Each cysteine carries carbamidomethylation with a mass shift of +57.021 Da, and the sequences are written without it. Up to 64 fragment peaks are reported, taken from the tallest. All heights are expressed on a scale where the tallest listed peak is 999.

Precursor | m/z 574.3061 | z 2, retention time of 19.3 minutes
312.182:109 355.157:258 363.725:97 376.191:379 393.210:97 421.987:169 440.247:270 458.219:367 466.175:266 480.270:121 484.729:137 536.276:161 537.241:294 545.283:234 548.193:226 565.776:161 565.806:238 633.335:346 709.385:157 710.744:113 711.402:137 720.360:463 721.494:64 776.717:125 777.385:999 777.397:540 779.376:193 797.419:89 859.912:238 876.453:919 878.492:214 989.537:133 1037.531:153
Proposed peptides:
- GTIVGSGTVSNR 99%
Elemental formula: C46H82N16O18; Calculated mass: 1146.5993 Da; Error: -1.4 ppm; Matched intensity: 38%; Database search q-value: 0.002; Species: Caulobacter vibrioides
Explained peaks: y3 = 376.19, y6 = 633.34, y7 = 720.36, y8 = 777.39, y9 = 876.45, y10 = 989.54

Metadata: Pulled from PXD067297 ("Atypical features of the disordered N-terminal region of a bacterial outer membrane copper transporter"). The analysed material came from Caulobacter vibrioides NA1000. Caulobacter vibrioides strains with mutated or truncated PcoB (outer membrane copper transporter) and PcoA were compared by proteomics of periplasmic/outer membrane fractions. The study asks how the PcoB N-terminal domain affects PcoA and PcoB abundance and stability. Sample details: strain: NA1000; medium: PYE. The protease here was trypsin. MS instrument: timsTOF Pro.